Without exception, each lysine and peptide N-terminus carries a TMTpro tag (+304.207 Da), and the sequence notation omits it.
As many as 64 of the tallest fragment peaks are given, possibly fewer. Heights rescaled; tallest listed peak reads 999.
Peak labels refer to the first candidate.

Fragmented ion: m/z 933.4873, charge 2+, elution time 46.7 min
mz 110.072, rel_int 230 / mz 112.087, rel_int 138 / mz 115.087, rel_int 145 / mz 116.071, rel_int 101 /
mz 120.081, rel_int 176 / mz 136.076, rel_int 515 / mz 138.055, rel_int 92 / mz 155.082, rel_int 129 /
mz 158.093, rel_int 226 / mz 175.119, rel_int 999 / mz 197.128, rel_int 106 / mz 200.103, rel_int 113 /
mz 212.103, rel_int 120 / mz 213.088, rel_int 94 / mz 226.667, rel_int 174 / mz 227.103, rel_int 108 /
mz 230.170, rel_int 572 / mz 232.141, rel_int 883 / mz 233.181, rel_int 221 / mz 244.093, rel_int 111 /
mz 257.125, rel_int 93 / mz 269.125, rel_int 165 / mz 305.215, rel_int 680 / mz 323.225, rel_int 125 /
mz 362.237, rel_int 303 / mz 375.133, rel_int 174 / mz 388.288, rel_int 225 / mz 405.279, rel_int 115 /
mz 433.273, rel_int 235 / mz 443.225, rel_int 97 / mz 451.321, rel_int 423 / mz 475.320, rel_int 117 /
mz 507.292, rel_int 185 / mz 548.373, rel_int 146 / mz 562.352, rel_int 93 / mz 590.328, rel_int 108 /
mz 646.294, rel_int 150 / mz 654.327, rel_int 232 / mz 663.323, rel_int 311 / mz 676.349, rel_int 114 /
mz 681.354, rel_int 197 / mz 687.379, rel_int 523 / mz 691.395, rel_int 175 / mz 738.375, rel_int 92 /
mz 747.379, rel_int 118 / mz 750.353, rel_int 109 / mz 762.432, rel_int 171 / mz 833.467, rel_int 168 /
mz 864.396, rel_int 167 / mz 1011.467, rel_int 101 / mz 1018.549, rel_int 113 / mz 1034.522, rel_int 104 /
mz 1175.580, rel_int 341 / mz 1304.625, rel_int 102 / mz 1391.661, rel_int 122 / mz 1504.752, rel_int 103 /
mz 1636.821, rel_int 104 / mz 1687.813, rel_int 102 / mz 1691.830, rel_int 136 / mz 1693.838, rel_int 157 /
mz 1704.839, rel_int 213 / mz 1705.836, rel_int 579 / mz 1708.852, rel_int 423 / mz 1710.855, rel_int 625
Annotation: 175.119 y1 +R; 676.349 y5; 747.379 y6 +A; 1175.580 y11; 1304.625 y12 +E; 1391.661 y13 +S; 1504.752 y14 +L; 362.237 b1 +G; 475.320 b2 +L; 562.352 b3 +S; 691.395 b4 +E; 762.432 b5 +A; 833.467 b6 +A; 1018.549 b8 +GQ; 158.093 y1-NH3; 200.103 internal-AAG; 257.125 internal-AGQ; 112.087 immonium R-NH3; 305.215 whole tag
First choice: GLSEAAGQTAQMLER
Reliability: firm, 99%
Not ruled out: none in contention
Chemical formula: C71[13C]7H133N21[15N]2O27S | Calculated monoisotopic mass: 1864.9638 Da | Mass error: -2.0 ppm | Intensity explained: 30% | Bonds covered: 10 of 14 | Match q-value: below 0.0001 | Protein match: Chromosome-associated kinesin KIF4A (KIF4A, O95239) | Residues: 405-419 | Precursor neutral mass: 1864.960 Da | Residues the ladder does not order: G7-Q8, Q11-E14

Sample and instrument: Species sampled: Homo sapiens. The sample: strain: LNCaP; material: nuclear lysate. The protease here was trypsin. Instrument used: Orbitrap Exploris 480. Fragmentation used: HCD.